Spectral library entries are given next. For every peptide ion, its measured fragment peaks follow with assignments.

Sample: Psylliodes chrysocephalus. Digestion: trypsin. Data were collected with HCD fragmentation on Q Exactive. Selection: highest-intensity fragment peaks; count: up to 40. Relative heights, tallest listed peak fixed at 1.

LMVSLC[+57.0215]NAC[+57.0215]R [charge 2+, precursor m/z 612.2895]
86.097 | 0.41 <imm(L/I)>; 110.072 | 0.06; 120.081 | 0.14; 129.102 | 0.11; 130.065 | 0.09;
136.076 | 0.26; 145.097 | 0.06; 147.113 | 0.13; 159.091 | 0.29; 169.133 | 0.65;
170.060 | 0.11; 173.091 | 0.08; 175.119 | 0.13 <y1>; 187.108 | 0.12 <internal VS>; 199.180 | 0.06;
203.121 | 0.10; 215.102 | 0.06; 217.137 | 1.00 <a2>; 245.132 | 0.93 <b2>; 249.160 | 0.13;
285.087 | 0.12; 302.113 | 0.08; 310.176 | 0.10; 319.175 | 0.06; 335.150 | 0.07 <y2>;
344.200 | 0.07 <b3>; 397.174 | 0.06 <y6^2>; 406.192 | 0.06; 413.222 | 0.06 <b4-H2O>; 520.229 | 0.13 <y4>;
520.314 | 0.10; 559.804 | 0.13; 680.261 | 0.44 <y5>; 793.344 | 0.25 <y6>; 820.433 | 0.06;
880.376 | 0.90 <y7>; 921.473 | 0.11; 979.445 | 0.67 <y8>; 1036.503 | 0.08; 1110.485 | 0.09 <y9>
Estimated confidence: 99%

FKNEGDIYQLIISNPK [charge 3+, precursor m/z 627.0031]
136.076 | 1.00 <imm(Y)>; 147.113 | 0.15 <y1>; 173.128 | 0.75 <internal IS-CO>; 175.119 | 0.13; 181.097 | 0.09;
199.181 | 0.18 <internal LI-CO>; 201.123 | 0.30 <internal IS>; 226.155 | 0.09 <y2-H2O>; 227.176 | 0.14 <internal LI>; 233.165 | 0.18;
244.166 | 0.50 <y2>; 262.119 | 0.19; 274.103 | 0.09; 292.129 | 0.27 <internal YQ>; 331.209 | 0.15;
358.209 | 0.19 <y3>; 400.199 | 0.09; 445.240 | 0.54 <y4>; 447.776 | 0.10 <y8-H2O^2>; 478.269 | 0.10;
540.937 | 0.10; 548.262 | 0.10 <b9^2>; 558.325 | 0.98 <y5>; 609.308 | 0.09; 671.409 | 0.95 <y6>;
691.305 | 0.24 <b6>; 747.363 | 0.16; 784.493 | 0.59 <y7>; 795.390 | 0.13; 804.388 | 0.47 <b7>;
810.902 | 0.09; 819.477 | 0.21; 860.454 | 0.15; 895.526 | 0.15 <y8-NH3>; 912.554 | 0.19 <y8>;
924.431 | 0.12; 967.449 | 0.15 <b8>; 1053.475 | 0.44; 1095.511 | 0.25 <b9>; 1208.605 | 0.10 <b10>
Estimated confidence: 99%

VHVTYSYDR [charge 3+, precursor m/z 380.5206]
84.045 | 0.03; 86.097 | 0.11; 107.050 | 0.05; 110.072 | 0.10 <imm(H)>; 119.050 | 0.05;
129.103 | 0.11; 136.076 | 1.00 <imm(Y)>; 158.092 | 0.03 <y1-NH3>; 159.113 | 0.05; 166.061 | 0.07;
173.129 | 0.09 <internal VT-CO>; 175.119 | 0.33 <y1>; 201.123 | 0.04 <internal VT>; 205.131 | 0.06; 209.140 | 0.07 <a2>;
218.637 | 0.05; 220.108 | 0.06; 223.107 | 0.12; 227.109 | 0.06 <y3^2>; 237.135 | 0.35 <b2>;
239.114 | 0.03; 273.118 | 0.07 <y2-NH3>; 286.663 | 0.03; 290.146 | 0.34 <y2>; 336.203 | 0.18 <b3>;
338.181 | 0.05 <internal HVT>; 341.495 | 0.04; 345.211 | 0.03; 366.177 | 0.08; 414.186 | 0.03;
419.240 | 0.13 <b4-H2O>; 437.251 | 0.19 <b4>; 453.209 | 0.41 <y3>; 460.244 | 0.03; 522.228 | 0.04 <y4-H2O>;
540.241 | 0.37 <y4>; 559.316 | 0.05; 573.321 | 0.03; 582.305 | 0.06 <b5-H2O>; 600.309 | 0.05 <b5>
Estimated confidence: 99%

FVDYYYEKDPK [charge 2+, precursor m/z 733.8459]
110.072 | 0.06; 120.081 | 0.44 <imm(F)>; 129.102 | 0.24 <y1-H2O>; 130.086 | 0.05 <y1-NH3>; 136.075 | 0.07 <imm(Y)>;
147.113 | 0.14 <y1>; 204.134 | 0.04; 219.149 | 0.50 <a2>; 226.118 | 0.03; 226.155 | 0.14 <y2-H2O>;
244.165 | 1.00 <y2>; 247.144 | 0.15 <b2>; 279.099 | 0.04 <internal DY>; 285.134 | 0.06; 327.133 | 0.03 <internal YY>;
358.143 | 0.03; 359.146 | 0.04; 362.170 | 0.23 <b3>; 375.230 | 0.04; 442.159 | 0.07 <internal DYY>;
458.219 | 0.04; 487.287 | 0.04 <y4>; 497.238 | 0.07; 536.236 | 0.09 <internal YEKD>; 616.330 | 0.04 <y5>;
660.307 | 0.04 <y10^2>; 699.297 | 0.08; 701.345 | 0.04; 715.362 | 0.03; 716.348 | 0.07;
724.844 | 0.05 <precursor-H2O^2>; 779.396 | 0.11 <y6>; 835.442 | 0.04; 862.365 | 0.07; 942.458 | 0.09 <y7>;
977.389 | 0.17; 987.541 | 0.05; 1105.515 | 0.06 <y8>; 1220.550 | 0.17 <y9>; 1223.529 | 0.19 <b9>
Estimated confidence: 99%